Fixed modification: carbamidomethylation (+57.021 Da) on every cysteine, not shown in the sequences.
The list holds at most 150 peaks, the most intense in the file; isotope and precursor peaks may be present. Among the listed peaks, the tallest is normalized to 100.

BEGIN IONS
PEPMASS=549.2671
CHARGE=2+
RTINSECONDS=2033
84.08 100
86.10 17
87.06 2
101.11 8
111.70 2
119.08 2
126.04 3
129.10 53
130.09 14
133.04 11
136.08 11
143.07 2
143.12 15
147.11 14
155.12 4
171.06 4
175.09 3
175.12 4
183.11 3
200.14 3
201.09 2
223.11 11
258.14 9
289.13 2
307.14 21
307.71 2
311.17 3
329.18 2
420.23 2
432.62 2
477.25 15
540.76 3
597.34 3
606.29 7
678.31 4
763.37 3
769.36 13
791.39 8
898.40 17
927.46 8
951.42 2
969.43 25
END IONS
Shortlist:
#1 KAEYEGLCK, high
PTMs: only the fixed ones
Formula: C47H76N12O16S
Calculated monoisotopic mass: 1096.5223 Da
Mass error: -2.4 ppm
Share of listed intensity explained: 82%
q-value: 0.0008
From protein: Heat shock protein 90, putative (PBANKA_0805700, A0A509ANB9)
Annotated peaks:
y1	147.11
y2	307.14
y3	420.23
y4	477.25
y5	606.29
y6	769.36
y7	898.40
y8	969.43
b2	200.14
b3	329.18
b6	678.31
b7	791.39
b8	951.42
y1-18	129.10
y1-17	130.09
y2-18	289.13
b2-17	183.11
b3-18	311.17
a1	101.11
p-17^2+	540.76
internal AE	201.09
immonium K-17	84.08
immonium L/I	86.10
immonium C(cam)	133.04
immonium Y	136.08

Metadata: Enzymatic digestion was performed using trypsin. MS instrument: Q Exactive Plus.